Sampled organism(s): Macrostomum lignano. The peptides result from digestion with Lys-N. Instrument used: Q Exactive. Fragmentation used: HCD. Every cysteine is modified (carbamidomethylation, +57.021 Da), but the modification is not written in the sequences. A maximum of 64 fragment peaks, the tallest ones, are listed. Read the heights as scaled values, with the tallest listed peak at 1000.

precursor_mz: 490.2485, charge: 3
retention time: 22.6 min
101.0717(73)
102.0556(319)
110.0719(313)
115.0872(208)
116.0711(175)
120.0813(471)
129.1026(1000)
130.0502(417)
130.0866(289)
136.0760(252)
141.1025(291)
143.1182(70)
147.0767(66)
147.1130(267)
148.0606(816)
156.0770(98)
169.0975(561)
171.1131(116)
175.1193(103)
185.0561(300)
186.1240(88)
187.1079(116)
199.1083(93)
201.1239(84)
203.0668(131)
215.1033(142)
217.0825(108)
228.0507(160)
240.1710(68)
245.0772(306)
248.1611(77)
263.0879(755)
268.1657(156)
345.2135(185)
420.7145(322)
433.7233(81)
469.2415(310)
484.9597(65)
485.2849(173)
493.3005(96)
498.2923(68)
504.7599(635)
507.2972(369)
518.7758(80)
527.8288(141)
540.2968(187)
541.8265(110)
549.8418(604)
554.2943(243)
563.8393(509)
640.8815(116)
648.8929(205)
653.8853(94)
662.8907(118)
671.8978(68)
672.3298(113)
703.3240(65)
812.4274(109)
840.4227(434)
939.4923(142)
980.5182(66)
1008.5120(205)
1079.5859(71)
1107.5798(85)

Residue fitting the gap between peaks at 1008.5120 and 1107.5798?
Delta = 99.0678; match: valine (V) (residue mass 99.0684).

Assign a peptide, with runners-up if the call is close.
KREEEPAPAVVDE (prob. 99%)

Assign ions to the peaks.
imm. E = 102.0556; y1-H2O = 130.0502; y1 = 148.0606; y2-H2O = 245.0772; y2 = 263.0879; internal PAV = 268.1657; b7^2 = 420.7145; b8^2 = 469.2415; b9^2 = 504.7599; b10^2 = 554.2943; b5 = 672.3298; a7 = 812.4274; b7 = 840.4227; a9 = 980.5182; b9 = 1008.5120; a10 = 1079.5859; b10 = 1107.5798

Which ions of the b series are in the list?
b5, b7, b8, b9 and b10.

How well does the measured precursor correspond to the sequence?
The calculated m/z is 490.2475, so the error is +2.1 ppm.

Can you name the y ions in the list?
y1 and y2.

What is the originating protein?
Translation initiation factor IF-2 (A0A1I8IY56), residues 149 to 161.